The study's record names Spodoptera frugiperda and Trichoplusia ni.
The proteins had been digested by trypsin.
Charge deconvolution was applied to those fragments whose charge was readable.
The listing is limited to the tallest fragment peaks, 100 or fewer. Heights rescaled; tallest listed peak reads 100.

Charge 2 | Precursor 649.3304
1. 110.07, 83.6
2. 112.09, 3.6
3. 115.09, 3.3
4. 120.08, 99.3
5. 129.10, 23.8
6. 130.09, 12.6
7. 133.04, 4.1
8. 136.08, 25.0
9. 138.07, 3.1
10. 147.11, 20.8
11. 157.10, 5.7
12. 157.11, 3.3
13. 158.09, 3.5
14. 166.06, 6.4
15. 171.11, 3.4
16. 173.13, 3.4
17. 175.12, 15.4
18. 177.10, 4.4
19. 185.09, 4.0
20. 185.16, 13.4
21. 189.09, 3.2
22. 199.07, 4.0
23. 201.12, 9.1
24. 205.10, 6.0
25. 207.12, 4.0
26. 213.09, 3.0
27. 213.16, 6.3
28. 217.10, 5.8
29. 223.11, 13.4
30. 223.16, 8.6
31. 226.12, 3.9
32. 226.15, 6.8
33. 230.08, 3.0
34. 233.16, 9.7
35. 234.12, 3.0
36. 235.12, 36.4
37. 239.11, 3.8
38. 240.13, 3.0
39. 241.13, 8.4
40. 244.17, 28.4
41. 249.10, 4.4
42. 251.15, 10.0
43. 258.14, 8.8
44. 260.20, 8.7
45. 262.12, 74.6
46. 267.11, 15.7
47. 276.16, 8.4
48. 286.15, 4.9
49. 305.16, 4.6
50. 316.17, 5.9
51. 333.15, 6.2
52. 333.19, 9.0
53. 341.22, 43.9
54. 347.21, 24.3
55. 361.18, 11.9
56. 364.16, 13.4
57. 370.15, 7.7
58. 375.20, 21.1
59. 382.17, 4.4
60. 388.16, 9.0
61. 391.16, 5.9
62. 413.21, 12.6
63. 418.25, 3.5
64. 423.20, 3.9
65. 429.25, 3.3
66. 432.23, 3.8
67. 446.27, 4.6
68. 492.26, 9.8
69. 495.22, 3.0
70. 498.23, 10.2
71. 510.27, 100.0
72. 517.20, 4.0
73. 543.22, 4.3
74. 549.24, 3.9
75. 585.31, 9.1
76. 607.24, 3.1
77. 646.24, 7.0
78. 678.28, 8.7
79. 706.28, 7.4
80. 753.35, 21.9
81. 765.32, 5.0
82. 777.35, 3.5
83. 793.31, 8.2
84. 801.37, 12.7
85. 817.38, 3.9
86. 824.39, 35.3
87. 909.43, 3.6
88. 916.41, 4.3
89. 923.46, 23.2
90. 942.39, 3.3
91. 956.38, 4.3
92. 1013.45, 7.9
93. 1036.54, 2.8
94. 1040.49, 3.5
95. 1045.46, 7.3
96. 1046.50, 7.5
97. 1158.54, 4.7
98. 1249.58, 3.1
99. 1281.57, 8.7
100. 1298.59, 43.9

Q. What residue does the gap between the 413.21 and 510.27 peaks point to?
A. The gap comes to 97.06. The residue that fits is proline (P), residue mass 97.05.

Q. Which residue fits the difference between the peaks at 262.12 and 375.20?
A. Subtraction gives 113.08, which matches the residue mass of leucine or isoleucine (L/I) (113.08).

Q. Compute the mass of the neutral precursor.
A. Evaluating 2 × (m/z − 1.00728) gives 1296.646 Da.

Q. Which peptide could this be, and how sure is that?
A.
* GGFIVAGADPHEK | very high, 99%

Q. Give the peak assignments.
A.
y1: 147.11
y2: 276.16
y3: 413.21
y4: 510.27
y7: 753.35
y8: 824.39
y9: 923.46
y10: 1036.54
b3: 262.12
b4: 375.20
y1-H2O: 129.10
y1-NH3: 130.09
y2-H2O: 258.14
y4-H2O: 492.26
a3: 234.12
a4: 347.21
internal VA: 171.11
internal GF-CO: 177.10
internal DP-CO: 185.09
internal IV-CO: 185.16
internal GF: 205.10
internal PH-CO: 207.12
internal DP: 213.09
internal IV: 213.16
internal PH: 235.12
internal HE-CO: 239.11
internal HE-H2O: 249.10
internal HE: 267.11
internal IVAG: 341.22
internal PHE: 364.16
Imm-H: 110.07
Imm-F: 120.08

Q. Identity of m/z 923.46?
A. You are looking at y9 at m/z 923.46, which corresponds to the last 9 residues (VAGADPHEK), charge 1+.

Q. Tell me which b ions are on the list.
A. b3 and b4.

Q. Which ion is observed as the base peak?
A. What appears at m/z 510.27 is y4, namely the last 4 residues (PHEK), charge 1+.